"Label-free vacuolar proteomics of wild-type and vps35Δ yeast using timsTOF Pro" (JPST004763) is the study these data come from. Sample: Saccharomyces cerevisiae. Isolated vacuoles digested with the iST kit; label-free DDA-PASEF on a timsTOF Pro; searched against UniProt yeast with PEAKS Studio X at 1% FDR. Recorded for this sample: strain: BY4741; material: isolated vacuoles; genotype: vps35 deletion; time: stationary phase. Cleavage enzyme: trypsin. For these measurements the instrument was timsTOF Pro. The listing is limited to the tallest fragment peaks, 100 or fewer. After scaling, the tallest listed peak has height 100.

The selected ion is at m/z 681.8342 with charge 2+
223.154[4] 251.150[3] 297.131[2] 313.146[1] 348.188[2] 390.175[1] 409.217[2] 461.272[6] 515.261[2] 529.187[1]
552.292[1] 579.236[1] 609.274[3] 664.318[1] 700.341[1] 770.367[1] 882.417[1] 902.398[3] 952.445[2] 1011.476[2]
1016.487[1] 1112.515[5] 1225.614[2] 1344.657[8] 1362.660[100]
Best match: HITYANSDISNK
Confidence in the match: 99%
PTMs: none
Formula: C58H91N17O21
Theoretical neutral mass: 1361.6575 Da
Mass error: -2.7 ppm
Protein match: Spindle pole body component 110 (SPC110, P32380)
Order taken from the database: A5-N6, S7-D8, S10-K12
Peak identities: 348.188 y_3; 461.272 y_4; 1011.476 y_9; 1112.515 y_10; 1225.614 y_11; 251.150 b_2; 515.261 b_4; 700.341 b_6; 902.398 b_8; 223.154 a_2; 1362.660 parent